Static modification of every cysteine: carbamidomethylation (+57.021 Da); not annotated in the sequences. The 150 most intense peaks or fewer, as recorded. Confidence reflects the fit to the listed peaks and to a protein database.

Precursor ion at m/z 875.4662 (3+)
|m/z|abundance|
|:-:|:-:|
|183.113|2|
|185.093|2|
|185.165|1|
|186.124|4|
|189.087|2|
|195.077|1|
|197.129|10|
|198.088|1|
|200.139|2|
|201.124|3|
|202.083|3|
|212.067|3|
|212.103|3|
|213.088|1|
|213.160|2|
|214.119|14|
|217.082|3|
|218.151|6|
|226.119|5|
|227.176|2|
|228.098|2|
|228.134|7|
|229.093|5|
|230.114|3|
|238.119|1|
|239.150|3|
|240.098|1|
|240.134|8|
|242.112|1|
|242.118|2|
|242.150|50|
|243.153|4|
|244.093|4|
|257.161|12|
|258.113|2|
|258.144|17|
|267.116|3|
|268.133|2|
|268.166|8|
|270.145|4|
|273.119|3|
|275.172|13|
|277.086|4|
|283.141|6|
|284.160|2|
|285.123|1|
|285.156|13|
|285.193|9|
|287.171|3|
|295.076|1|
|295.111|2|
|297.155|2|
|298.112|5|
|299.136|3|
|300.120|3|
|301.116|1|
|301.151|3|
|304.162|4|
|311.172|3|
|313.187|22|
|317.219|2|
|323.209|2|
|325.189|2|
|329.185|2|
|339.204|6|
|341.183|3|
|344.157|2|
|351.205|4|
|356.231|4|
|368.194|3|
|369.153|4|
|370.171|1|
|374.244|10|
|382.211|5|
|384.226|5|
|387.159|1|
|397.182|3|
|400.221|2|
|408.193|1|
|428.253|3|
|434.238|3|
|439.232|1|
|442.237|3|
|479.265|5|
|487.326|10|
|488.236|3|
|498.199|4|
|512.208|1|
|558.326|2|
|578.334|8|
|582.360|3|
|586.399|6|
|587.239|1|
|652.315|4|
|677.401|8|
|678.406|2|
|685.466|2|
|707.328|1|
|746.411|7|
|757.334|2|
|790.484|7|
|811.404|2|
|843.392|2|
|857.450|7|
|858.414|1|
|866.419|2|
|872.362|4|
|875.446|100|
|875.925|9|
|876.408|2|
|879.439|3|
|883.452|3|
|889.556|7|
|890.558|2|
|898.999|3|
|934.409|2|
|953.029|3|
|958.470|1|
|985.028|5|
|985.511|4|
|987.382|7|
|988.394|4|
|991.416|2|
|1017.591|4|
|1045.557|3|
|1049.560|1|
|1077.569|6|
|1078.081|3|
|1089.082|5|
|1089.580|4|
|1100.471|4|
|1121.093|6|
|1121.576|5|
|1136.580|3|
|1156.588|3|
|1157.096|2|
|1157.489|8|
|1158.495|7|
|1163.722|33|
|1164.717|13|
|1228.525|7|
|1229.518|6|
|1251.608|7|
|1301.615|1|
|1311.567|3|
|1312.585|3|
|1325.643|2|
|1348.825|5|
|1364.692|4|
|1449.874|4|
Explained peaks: 202.083 int. SGG, 212.103 int. AAS-H2O, 214.119 int. AAA, 230.114 int. AAS, 242.150 b3, 243.153 b3 isotope, 244.093 int. AGD, 257.161 y2-H2O, 258.144 y2-NH3, 273.119 int. ASGG, 275.172 y2, 285.193 y5-NH3(2+), 287.171 int. TGK, 301.116 int. GAGD, 301.151 int. AAAS, 313.187 b4, 325.189 int. PVQ, 351.205 int. PGPV, 356.231 y3-H2O, 374.244 y3, 382.211 int. GPVQ, 384.226 b5, 479.265 int. PGPVQ, 487.326 y4, 578.334 int. PGPVQV, 582.360 y11(2+), 586.399 y5, 685.466 y6, 898.999 y17(2+), 953.029 y19-CH4SO(2+), 985.028 y19(2+), 1077.569 y22(2+), 1089.082 y23-CH4SO(2+), 1089.580 y23-CH4SO(2+) isotope, 1121.093 y23(2+), 1156.588 y24(2+), 1157.096 y24(2+) isotope, 1157.489 b14-H2O, 1158.495 b14-H2O isotope, 1163.722 y11, 1164.717 y11 isotope, 1348.825 y13, 1449.874 y14
Proposed peptides:
- AVAAASGGAGDAM(ox)ETGKPGPVQVVLVQK | confident, 99%
Molecular formula: C112H190N32O38S
Calculated mass: 2623.3640 Da
Mass error: +4.9 ppm
Matched intensity: 42%
Bond coverage: 14 of 27
Protein: GB1/RHD3-type G domain-containing protein (ATL3, A0ABI8AGG4)
Protein positions: 7-34
Measured neutral mass: 2623.377 Da

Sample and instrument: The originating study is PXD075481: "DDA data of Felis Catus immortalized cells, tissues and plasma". Sampled organism(s): Felis catus. Sample details: material: brain tissue; health: healthy. Digestion of the proteins employed trypsin. MS/MS on Q Exactive HF, fragmentation by HCD.